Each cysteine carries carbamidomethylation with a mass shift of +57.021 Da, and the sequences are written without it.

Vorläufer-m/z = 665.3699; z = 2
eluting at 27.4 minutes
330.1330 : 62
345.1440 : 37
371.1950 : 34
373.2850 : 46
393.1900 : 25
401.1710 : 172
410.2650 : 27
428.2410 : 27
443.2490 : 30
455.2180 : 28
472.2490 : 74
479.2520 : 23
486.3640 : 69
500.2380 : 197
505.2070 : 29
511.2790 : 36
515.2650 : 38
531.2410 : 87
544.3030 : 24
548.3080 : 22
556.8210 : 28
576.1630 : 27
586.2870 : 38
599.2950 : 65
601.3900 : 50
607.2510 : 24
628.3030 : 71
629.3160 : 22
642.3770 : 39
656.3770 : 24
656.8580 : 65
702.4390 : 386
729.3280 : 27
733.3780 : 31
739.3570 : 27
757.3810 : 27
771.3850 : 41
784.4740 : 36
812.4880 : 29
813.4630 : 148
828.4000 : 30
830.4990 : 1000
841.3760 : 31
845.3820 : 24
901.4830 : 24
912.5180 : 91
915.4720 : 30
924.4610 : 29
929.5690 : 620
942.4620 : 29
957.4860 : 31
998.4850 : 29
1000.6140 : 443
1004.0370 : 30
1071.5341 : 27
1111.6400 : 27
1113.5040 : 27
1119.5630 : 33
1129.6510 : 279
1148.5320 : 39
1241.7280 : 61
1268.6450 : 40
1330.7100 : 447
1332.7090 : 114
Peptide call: AEEAVQTDILLK, 99%
Modifications: none; Molecular formula: C58H100N14O21; Mass error: +4.9 ppm; Intensity explained: 65%; Bond coverage: 8 of 11; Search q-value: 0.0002; Protein: Actin-related protein 2 (AM587_10014439, W2KRM5); Organism: Phytophthora nicotianae; Precursor neutral mass: 1328.725 Da; Order not fixed by the main ion series: A1-E2, L10-K12
Ions assigned: 330.1330 [b3], 345.1440 [QTD internal], 373.2850 [y3], 401.1710 [b4], 443.2490 [TDIL internal], 486.3640 [y4], 500.2380 [b5], 556.8210 [y10-NH3^2+], 601.3900 [y5], 628.3030 [b6], 656.8580 [precursor-NH3^2+], 702.4390 [y6], 729.3280 [b7], 812.4880 [y7-H2O], 813.4630 [y7-NH3], 830.4990 [y7], 929.5690 [y8], 1000.6140 [y9], 1111.6400 [y10-H2O], 1129.6510 [y10]

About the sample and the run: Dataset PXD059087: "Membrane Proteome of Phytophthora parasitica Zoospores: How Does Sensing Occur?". Taxon: Phytophthora nicotianae. Flagella and cell bodies separated, membrane proteins enriched (Mem-PER kit), SDS-PAGE gel bands trypsin-digested, C18 desalted; nanoElute C18 Aurora column, timsTOF Pro, positive DDA-PASEF, PEAKS label-free quantification. Recorded for this sample: material: zoospore flagella membrane fraction; time: zoospore stage; medium: V8 liquid medium, then 2% water agar for 7 days, zoospores released in water; extract: membrane-enriched (Mem-PER), SDS-PAGE gel band in-gel tryptic digest. The digestion used trypsin. MS used: timsTOF Pro.